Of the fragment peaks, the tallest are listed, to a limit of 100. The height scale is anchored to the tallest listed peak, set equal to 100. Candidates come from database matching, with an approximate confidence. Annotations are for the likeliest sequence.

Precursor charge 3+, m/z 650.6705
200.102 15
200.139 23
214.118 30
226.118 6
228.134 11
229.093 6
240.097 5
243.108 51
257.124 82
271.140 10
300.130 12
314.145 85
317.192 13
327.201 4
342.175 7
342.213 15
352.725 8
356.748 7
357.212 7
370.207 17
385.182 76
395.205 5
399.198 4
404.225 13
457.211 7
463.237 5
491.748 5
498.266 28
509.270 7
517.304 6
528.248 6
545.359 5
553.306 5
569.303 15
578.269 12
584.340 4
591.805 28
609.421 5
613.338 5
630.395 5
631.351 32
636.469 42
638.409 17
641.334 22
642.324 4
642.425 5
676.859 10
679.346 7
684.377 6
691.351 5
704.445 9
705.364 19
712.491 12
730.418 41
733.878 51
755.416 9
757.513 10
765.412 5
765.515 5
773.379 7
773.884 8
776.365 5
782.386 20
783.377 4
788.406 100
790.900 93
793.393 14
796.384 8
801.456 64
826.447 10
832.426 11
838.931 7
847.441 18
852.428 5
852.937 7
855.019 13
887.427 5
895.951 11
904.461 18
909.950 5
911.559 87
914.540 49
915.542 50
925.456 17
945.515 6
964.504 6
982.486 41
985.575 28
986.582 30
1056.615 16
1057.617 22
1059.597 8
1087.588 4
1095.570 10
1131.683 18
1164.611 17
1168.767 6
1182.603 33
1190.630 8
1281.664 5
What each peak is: 228.13 (GAV internal); 229.09 (NGG internal); 240.10 (b2-NH3); 257.12 (b2); 300.13 (NGGA internal); 342.18 (NIN internal); 342.21 (a3); 357.21 (VSLG internal); 370.21 (b3); 395.21 (SLGH internal); 399.20 (NING internal); 463.24 (y9 2+); 491.75 (y10 2+); 578.27 (y6); 591.81 (y12 2+); 641.33 (y13 2+); 676.86 (y14 2+); 691.35 (y7); 705.36 (y15 2+); 733.88 (y16 2+); 782.39 (y17-NH3 2+); 788.41 (y8); 790.90 (y17 2+); 838.93 (y18-NH3 2+); 847.44 (y18 2+); 895.95 (y19-NH3 2+); 904.46 (y19 2+); 925.46 (y9); 982.49 (y10); 1095.57 (y11); 1182.60 (y12); 1281.66 (y13)
Sequences that fit:
- [Carbamyl]-VNINGGAVSLGHPIGMSGAR - 99%
Explained intensity: 38%; Bonds covered: 14 of 19

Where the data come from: The sample under study is from Homo sapiens. The sample: strain: BT-474; material: cultured breast cancer cells; extract: full proteome, hydrophilic strong anion exchange fractionation; fraction: 1. The digestion used trypsin. The peptide ions were fragmented by HCD.